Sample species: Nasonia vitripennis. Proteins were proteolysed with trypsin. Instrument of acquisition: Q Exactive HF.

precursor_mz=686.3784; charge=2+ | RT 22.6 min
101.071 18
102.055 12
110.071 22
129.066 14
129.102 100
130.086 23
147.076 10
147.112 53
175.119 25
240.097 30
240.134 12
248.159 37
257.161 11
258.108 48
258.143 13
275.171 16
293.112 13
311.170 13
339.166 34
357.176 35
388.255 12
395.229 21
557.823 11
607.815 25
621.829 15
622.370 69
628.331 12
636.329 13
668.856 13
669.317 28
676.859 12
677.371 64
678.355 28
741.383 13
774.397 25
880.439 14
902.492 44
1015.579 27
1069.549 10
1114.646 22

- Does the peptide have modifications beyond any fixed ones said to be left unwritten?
  Nope.

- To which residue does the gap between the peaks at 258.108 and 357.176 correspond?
  The peaks are 99.068 apart, matching valine (V) with residue mass 99.068.

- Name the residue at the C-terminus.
  It is lysine (K).

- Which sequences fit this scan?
  1. EQVIKQEELQK (almost certain)

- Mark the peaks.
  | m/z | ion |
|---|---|
| 129.102 | y1-H2O |
| 677.371 | precursor-H2O++ |
| 147.112 | y1 |
| 258.108 | b2 |
| 902.492 | y7 |
| 357.176 | b3 |
| 339.166 | b3-H2O |
| 240.097 | b2-H2O |
| 1015.579 | y8 |
| 774.397 | y6 |
| 130.086 | y1-NH3 |
| 1114.646 | y9 |
| 101.071 | Q immonium |
| 275.171 | y2 |
| 258.143 | y2-NH3 |
| 388.255 | y3 |
| 628.331 | y5-H2O |
| 102.055 | a1 |
| 257.161 | y2-H2O |
| 557.823 | y9++ |

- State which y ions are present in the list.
  y1, y2, y3, y6, y7, y8 and y9.

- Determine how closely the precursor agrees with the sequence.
  The theoretical m/z is 686.3775, which gives an error of +1.2 ppm.

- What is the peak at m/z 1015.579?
  m/z 1015.579 corresponds to y8, i.e. the last 8 residues (IKQEELQK), charge 1+.